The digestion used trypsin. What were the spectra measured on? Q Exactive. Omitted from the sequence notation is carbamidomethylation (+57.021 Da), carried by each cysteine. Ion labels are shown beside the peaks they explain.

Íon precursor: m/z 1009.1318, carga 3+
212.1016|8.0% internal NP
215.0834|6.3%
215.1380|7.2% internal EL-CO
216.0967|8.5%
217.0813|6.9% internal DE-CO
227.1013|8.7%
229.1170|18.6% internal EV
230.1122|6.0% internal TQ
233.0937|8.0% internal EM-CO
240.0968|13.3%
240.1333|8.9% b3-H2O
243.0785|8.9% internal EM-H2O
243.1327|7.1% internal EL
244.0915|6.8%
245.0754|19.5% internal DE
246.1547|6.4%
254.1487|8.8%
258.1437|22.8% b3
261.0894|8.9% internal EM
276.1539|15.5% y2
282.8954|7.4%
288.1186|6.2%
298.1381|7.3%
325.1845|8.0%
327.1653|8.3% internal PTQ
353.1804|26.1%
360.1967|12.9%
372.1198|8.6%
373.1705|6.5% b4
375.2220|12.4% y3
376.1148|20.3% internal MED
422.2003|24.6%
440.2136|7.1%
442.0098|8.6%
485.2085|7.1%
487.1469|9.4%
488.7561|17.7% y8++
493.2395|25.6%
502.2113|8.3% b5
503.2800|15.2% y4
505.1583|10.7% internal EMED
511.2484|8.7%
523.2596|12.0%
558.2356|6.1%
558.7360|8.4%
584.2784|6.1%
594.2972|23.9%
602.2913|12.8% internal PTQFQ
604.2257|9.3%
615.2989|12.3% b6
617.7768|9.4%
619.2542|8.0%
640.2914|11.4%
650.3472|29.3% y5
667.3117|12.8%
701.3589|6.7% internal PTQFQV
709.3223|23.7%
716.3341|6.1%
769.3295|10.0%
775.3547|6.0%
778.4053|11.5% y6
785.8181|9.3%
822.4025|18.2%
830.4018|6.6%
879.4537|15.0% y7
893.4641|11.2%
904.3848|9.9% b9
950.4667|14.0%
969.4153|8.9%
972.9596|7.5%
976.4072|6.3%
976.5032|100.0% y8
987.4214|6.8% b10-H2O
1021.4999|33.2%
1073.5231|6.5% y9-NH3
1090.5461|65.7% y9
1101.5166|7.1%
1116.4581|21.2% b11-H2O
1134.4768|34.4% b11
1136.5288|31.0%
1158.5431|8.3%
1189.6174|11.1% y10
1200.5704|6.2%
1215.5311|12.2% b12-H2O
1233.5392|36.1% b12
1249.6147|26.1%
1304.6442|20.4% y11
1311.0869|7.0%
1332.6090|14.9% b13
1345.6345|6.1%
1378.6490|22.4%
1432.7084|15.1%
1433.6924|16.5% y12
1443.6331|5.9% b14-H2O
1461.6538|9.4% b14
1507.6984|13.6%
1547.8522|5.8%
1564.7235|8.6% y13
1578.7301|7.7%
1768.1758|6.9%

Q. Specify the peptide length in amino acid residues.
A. Its length is 27 residues.

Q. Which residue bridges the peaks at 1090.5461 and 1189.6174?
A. The separation is 99.0713, consistent with valine (V) at residue mass 99.0684.

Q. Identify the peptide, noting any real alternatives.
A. TGVDELSDSTEVVEMEDVNPTQFQVEK
Conf.: 99%
Competing matches: none found

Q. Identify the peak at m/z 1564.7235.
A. m/z 1564.7235 is labelled y13, which refers to the last 13 residues (MEDVNPTQFQVEK), charge 1+.

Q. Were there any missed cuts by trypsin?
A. Zero.

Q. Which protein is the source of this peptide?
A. dipeptidyl-peptidase IV (DPP9, A0A671VDL2), residues 68 to 94.

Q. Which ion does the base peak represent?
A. That's y8 at m/z 976.5032, in other words the last 8 residues (PTQFQVEK), charge 1+.